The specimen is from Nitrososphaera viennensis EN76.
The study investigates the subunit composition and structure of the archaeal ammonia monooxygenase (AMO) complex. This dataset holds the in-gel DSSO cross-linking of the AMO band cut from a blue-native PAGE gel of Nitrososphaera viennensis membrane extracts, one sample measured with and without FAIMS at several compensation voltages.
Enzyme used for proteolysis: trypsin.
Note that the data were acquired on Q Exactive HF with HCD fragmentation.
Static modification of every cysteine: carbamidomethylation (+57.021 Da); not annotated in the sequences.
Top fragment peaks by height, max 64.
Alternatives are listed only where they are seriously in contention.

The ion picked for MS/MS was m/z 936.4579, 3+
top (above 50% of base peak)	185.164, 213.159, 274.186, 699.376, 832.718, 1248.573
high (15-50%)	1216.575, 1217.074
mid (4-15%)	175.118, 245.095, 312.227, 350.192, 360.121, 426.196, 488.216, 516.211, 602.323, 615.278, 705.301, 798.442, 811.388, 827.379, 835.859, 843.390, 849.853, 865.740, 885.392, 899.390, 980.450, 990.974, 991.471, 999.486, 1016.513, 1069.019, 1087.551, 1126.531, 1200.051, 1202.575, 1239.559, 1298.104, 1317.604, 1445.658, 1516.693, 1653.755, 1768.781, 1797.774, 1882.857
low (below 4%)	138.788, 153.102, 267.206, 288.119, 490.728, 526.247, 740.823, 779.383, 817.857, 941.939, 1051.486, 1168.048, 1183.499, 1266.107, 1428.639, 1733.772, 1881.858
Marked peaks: b2 (213.159) | y7 (699.376) | y23³⁺ (832.718) | a2 (185.164) | y23²⁺ (1248.573) | y2 (274.186) | y23-CH4SO²⁺ isotope (1217.074) | y23-CH4SO²⁺ (1216.575) | b3 (312.227) | y24³⁺ (865.740) | y10 (1087.551) | y21²⁺ (1126.531) | internal PM[Oxidation] (245.095) | y13 (1445.658) | y14 (1516.693) | y11 (1202.575) | y8 (798.442) | y18²⁺ isotope (991.471) | internal PM[Oxidation]D (360.121) | y1 (175.118) | y24²⁺ (1298.104) | y15²⁺ (827.379) | y7²⁺ (350.192) | internal PM[Oxidation]DGVV (615.278) | y20²⁺ (1069.019) | y12 (1317.604) | internal PM[Oxidation]DGV (516.211) | y15 (1653.755) | y9 (1016.513) | y9-NH3 (999.486) | internal PGGVD (426.196) | y22²⁺ (1200.051) | y18²⁺ (990.974) | y6 (602.323) | y23-H2O²⁺ (1239.559) | y17 isotope (1882.857) | y16 (1768.781) | y22-CH4SO²⁺ (1168.048) | y24-CH4SO²⁺ (1266.107) | y13-NH3 (1428.639) | y17 (1881.858)
Top hit: VIVPM[Oxidation]DGVVLDHAQDDAW[Dioxidation]VPGGVDVR (prob. 0.90)
Mods: oxidation on M5 and dioxidation on W18
Chemical formula: C122H191N33O41S
Bonds covered: 20 of 25
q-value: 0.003
Taxon: Nitrososphaera viennensis
Residues the ladder does not order: V1-I2, G7-V8, G21-D24